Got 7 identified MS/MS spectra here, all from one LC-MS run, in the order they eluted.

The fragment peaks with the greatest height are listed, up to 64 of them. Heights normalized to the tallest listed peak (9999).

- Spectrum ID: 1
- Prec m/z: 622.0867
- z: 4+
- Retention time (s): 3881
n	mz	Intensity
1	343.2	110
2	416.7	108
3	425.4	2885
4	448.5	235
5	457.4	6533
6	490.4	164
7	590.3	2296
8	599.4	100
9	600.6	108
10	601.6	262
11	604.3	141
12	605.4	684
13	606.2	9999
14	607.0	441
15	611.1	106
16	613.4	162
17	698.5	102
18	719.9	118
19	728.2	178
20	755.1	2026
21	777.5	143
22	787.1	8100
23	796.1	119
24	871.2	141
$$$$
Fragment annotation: 457.4 y8++, 787.1 b12++, 425.4 b2-NH3
Putative peptide: [+229.1629]-VLM[+15.9949]ATNRPDTLDPALM[+15.9949]RPGR
Match confidence: 90%

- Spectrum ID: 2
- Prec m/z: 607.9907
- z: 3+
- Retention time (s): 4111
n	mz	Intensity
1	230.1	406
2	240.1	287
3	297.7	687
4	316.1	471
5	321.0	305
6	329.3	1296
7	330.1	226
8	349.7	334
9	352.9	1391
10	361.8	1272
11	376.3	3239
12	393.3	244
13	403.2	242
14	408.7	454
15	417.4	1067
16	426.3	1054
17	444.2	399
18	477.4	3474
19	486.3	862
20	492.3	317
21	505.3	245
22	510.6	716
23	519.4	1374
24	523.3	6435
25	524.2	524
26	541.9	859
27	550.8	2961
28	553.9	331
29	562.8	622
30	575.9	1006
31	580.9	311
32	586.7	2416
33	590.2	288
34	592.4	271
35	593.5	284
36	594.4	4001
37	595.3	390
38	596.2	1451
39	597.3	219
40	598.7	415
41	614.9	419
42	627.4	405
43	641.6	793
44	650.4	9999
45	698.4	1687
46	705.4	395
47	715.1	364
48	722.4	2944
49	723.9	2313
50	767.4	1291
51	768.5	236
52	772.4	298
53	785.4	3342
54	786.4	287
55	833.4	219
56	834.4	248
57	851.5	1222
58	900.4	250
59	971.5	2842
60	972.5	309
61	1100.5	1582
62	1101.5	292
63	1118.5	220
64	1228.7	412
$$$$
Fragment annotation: 376.3 y1, 523.3 y2, 594.4 y3, 297.7 y3++, 722.4 y4, 361.8 y4++, 851.5 y5, 519.4 y6++, 562.8 y7++, 329.3 b1, 426.3 b2, 627.4 b4, 698.4 b5, 785.4 b6, 393.3 b6++, 971.5 b7, 486.3 b7++, 1100.5 b8, 550.8 b8++, 1228.7 b9, 614.9 b9++, 650.4 b10++, 723.9 b11++, 505.3 y2-H2O, 705.4 y4-NH3, 833.4 y5-H2O, 834.4 y5-NH3, 767.4 b6-H2O, 477.4 b7-H2O++, 541.9 b8-H2O++, 524.2 y2 13C, 595.3 y3 13C, 768.5 b6-H2O 13C, 786.4 b6 13C, 972.5 b7 13C, 1101.5 b8 13C
Putative peptide: [+229.1629]-VPSNASWEQAM[+15.9949]K[+229.1629]
Match confidence: 99%

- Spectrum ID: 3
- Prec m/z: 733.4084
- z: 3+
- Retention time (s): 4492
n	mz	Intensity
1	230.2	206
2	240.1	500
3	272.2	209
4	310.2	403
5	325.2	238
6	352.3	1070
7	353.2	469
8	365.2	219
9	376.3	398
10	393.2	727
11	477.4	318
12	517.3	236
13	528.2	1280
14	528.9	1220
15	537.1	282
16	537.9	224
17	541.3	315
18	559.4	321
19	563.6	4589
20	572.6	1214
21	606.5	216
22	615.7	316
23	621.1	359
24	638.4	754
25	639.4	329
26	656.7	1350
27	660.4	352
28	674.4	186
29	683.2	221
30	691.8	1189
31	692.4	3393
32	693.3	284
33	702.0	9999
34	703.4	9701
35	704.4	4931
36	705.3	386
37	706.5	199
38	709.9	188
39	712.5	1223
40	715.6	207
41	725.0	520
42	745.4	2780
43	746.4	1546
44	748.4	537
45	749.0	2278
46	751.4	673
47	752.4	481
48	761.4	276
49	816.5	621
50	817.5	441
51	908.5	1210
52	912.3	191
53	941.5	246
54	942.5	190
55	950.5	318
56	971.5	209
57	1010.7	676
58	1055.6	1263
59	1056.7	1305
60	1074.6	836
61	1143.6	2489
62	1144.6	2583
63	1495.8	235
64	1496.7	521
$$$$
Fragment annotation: 376.3 y1, 477.4 y2, 606.5 y3, 703.4 y4, 352.3 y4++, 816.5 y5, 1055.6 y8, 559.4 b3, 745.4 b5, 971.5 b7, 1143.6 b9, 572.6 b9++, 621.1 b10++, 656.7 b11++, 692.4 b12++, 1495.8 b13, 748.4 b13++, 941.5 y7-NH3, 541.3 b3-H2O, 528.2 y8++ or b8-H2O++, 563.6 b9-H2O++ or y9++, 704.4 y4 13C, 746.4 b5 13C, 942.5 y7-NH3 13C
Putative peptide: [+229.1629]-NTNSVPETAPAAIPETK[+229.1629]
Match confidence: 99%

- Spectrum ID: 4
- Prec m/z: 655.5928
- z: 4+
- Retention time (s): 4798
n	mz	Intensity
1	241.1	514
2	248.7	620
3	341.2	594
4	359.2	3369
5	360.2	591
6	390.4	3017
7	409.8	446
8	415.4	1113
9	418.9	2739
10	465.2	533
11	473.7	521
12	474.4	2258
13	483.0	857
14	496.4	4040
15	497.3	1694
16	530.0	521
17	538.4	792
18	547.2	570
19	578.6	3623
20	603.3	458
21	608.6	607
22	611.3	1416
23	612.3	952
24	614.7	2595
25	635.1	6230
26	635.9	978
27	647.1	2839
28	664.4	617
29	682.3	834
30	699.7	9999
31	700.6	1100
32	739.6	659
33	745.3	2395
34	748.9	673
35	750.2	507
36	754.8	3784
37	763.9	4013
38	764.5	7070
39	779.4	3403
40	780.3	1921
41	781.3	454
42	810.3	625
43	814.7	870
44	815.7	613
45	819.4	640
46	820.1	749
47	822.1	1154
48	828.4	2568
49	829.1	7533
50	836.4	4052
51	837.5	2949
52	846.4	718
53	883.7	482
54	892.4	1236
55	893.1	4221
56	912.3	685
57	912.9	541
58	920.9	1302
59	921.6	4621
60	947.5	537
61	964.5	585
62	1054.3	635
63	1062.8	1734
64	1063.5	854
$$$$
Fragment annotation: 359.2 y3, 496.4 y4, 248.7 y4++, 611.3 y5, 682.3 y6, 779.4 y7, 390.4 y7++, 836.4 y8, 418.9 y8++, 964.5 y9, 483.0 y9++, 547.2 y10++, 814.7 y14++, 415.4 b3++, 578.6 b5++, 635.1 b6++, 699.7 b7++, 763.9 b8++, 828.4 b9++, 892.4 b10++, 920.9 b11++, 1062.8 b14++, 754.8 b15+++, 341.2 y3-H2O, 664.4 y6-H2O, 947.5 y9-NH3, 473.7 y9-H2O++, 360.2 y3 13C, 497.3 y4 13C, 780.3 y7 13C
Putative peptide: [+229.1629]-K[+229.1629]IEYYLEEEQGPADHPSR
Match confidence: 99%

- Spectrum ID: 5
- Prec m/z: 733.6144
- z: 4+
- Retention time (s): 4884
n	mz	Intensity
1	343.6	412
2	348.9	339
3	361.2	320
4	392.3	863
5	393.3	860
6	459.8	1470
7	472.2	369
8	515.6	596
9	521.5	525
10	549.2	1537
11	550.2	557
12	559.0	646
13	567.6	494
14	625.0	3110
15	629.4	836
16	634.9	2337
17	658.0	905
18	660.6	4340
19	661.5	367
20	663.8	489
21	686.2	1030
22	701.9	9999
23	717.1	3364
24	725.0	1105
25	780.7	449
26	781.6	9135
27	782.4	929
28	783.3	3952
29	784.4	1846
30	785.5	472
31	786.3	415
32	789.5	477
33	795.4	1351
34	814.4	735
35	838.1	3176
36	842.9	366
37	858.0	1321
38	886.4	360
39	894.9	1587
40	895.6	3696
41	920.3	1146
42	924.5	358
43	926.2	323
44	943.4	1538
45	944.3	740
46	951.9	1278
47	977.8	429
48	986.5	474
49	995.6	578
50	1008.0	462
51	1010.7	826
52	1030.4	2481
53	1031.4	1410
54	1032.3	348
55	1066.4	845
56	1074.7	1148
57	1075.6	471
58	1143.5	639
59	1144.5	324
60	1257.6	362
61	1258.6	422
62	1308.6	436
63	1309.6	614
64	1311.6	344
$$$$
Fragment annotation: 361.2 y3, 549.2 y5, 343.6 y6++, 783.3 y7, 392.3 y7++, 943.4 y8, 472.2 y8++, 1030.4 y9, 1143.5 y10, 1257.6 y11, 629.4 y11++, 459.8 b4++, 625.0 b8++, 660.6 b9++, 717.1 b10++, 781.6 b11++, 838.1 b12++, 894.9 b13++, 951.9 b14++, 795.4 b18+++, 858.0 b20+++, 686.2 y6 or y12++, 1066.4 b16-H2O++ or b16-NH3++, 550.2 y5 13C, 784.4 y7 13C, 944.3 y8 13C, 1031.4 y9 13C, 1144.5 y10 13C
Putative peptide: [+229.1629]-K[+229.1629]SEDSGADALELNLSC[+57.0215]PHGMGER
Match confidence: 99%

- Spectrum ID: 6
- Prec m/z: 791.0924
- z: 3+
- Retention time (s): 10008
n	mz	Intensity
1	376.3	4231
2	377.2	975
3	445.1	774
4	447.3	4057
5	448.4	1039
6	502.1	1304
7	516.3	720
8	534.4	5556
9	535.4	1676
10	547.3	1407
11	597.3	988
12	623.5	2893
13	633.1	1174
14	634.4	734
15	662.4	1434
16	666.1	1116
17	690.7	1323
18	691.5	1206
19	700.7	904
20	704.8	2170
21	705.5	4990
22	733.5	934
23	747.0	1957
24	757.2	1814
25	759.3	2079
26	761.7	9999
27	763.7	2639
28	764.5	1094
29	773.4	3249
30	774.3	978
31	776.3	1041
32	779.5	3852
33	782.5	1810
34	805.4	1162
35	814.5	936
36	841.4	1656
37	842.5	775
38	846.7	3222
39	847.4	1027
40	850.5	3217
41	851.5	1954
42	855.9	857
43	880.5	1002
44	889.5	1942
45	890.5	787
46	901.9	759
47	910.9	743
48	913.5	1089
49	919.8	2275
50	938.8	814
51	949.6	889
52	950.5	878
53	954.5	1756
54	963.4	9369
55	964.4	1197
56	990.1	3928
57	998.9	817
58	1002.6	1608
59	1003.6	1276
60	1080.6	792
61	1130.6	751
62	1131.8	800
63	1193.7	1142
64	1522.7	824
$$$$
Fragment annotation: 376.3 y1, 447.3 y2, 534.4 y3, 662.4 y4, 850.5 y6, 776.3 b5, 889.5 b6, 1002.6 b7, 1130.6 b8, 623.5 b9++, 704.8 b10++, 761.7 b11++, 919.8 b14++, 963.4 b15++, 516.3 y3-H2O, 759.3 b5-NH3, 846.7 b13-H2O++, 448.4 y2 13C, 535.4 y3 13C, 851.5 y6 13C, 890.5 b6 13C, 1003.6 b7 13C
Putative peptide: [+229.1629]-M[+15.9949]EAQALLQDYISTQSAK[+229.1629]
Match confidence: 99%

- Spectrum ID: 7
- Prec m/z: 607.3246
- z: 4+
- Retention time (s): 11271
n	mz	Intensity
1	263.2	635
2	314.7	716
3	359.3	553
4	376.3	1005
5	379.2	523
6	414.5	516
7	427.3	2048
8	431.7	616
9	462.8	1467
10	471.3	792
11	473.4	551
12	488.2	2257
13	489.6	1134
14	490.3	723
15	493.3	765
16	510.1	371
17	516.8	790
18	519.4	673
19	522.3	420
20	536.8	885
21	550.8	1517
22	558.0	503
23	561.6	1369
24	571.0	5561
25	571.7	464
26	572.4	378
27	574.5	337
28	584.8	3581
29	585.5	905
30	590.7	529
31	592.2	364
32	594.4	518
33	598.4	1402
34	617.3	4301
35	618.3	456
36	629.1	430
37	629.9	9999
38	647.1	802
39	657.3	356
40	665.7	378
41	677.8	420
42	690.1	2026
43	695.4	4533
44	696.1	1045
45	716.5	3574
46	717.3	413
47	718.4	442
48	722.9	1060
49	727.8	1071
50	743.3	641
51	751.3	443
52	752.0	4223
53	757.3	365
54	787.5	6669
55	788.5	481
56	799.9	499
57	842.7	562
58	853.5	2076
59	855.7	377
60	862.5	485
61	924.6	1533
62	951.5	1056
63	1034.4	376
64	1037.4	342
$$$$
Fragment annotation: 359.3 y3, 488.2 y4, 617.3 y5, 716.5 y6, 853.5 y7, 427.3 y7++, 924.6 y8, 462.8 y8++, 1037.4 y9, 519.4 y9++, 584.8 y10++, 677.8 y12++, 799.9 y14++, 757.3 b4, 536.8 b7++, 629.9 b9++, 695.4 b10++, 752.0 b11++, 787.5 b12++, 571.0 b13+++, 647.1 b15+++, 690.1 b16+++, 727.8 b17+++, 618.3 y5 13C, 717.3 y6 13C
Putative peptide: [+229.1629]-RLEEALMADMLAHVEELAR
Match confidence: 99%

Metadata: organism=Homo sapiens. Sample details: run type: fraction series; strain: Jurkat; material: cells; health: T-cell acute lymphoblastic leukemia cell line; time: 4 hours; tmt channels: vehicle (DMSO) x3, ALV1 1 µM, ALV2 1 µM; fraction: 7. Digestion: trypsin. The instrument in this experiment was Orbitrap Fusion Lumos; ions were fragmented by CID. Fragment masses are of low resolution, good to about 0.5 m/z.